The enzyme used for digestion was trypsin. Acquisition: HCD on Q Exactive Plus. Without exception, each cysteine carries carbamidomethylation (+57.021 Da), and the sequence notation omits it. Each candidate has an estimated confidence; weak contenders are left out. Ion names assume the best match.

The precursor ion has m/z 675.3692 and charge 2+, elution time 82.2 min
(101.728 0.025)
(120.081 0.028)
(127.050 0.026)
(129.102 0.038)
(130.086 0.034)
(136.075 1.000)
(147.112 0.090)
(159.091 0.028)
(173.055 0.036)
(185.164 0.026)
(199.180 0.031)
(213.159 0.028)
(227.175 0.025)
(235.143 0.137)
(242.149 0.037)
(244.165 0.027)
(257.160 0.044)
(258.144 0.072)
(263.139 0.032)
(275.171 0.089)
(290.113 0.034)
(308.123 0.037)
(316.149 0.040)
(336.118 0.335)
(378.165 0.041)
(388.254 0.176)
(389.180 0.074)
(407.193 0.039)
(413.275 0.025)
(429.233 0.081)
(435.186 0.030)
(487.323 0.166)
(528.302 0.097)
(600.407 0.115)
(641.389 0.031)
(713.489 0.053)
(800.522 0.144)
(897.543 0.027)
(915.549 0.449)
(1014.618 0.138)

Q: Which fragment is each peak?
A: 129.10 (y1-H2O+); 130.09 (y1-NH3+); 136.08 (Y immonium); 147.11 (y1+); 173.06 (b2+); 185.16 (int(IV-CO)); 199.18 (int(LI-CO)); 213.16 (int(IV)); 227.18 (int(LI)); 235.14 (int(YV-CO)); 242.15 (int(LQ)); 257.16 (y2-H2O+); 258.14 (y2-NH3+); 263.14 (int(YV)); 275.17 (y2+); 308.12 (a3+); 316.15 (int(DSL)); 336.12 (b3+); 378.17 (int(DYV)); 388.25 (y3+); 407.19 (a4+); 413.28 (int(SLIV)); 429.23 (int(DSLI)); 435.19 (b4+); 487.32 (y4+); 600.41 (y5+); 713.49 (y6+); 800.52 (y7+); 897.54 (y8-H2O+); 915.55 (y8+); 1014.62 (y9+)

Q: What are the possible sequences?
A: GDYVDSLIVLQK
ID confidence: 99%
Runners-up: none close